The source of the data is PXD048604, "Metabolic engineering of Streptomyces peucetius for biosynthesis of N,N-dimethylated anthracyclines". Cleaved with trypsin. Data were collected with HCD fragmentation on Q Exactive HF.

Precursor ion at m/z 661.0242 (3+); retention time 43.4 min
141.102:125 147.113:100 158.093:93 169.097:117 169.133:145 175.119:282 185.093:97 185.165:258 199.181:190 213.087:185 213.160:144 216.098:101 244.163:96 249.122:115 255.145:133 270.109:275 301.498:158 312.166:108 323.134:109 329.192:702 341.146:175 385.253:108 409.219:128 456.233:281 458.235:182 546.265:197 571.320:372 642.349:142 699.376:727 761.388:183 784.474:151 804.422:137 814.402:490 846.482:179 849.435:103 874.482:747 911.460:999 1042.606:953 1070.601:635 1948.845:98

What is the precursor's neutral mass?
Applying (m/z − 1.00728) × 3 yields 1980.051 Da.

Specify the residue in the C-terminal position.
R (arginine).

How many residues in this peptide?
19 residues long.

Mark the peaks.
175.12: y1 | 329.19: y3 | 458.24: y4 | 571.32: y5 | 642.35: y6 | 699.38: y7 | 814.40: y8 | 911.46: y9 | 456.23: y9 2+ | 874.48: b8 | 1070.60: b10 | 158.09: y1-NH3 | 312.17: y3-NH3 | 199.18: a2 | 846.48: a8 | 1042.61: a10 | 141.10: internal AP-CO | 169.10: internal AP | 185.09: internal PD-CO | 213.09: internal PD | 270.11: internal PDG | 341.15: internal PDGA

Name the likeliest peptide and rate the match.
LLADRYAAPVPDGALEPGR
Probability: 0.99

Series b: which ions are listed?
b8 and b10.

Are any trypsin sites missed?
n = 1; after R5.

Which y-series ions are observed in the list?
y1, y3, y4, y5, y6, y7, y8 and y9.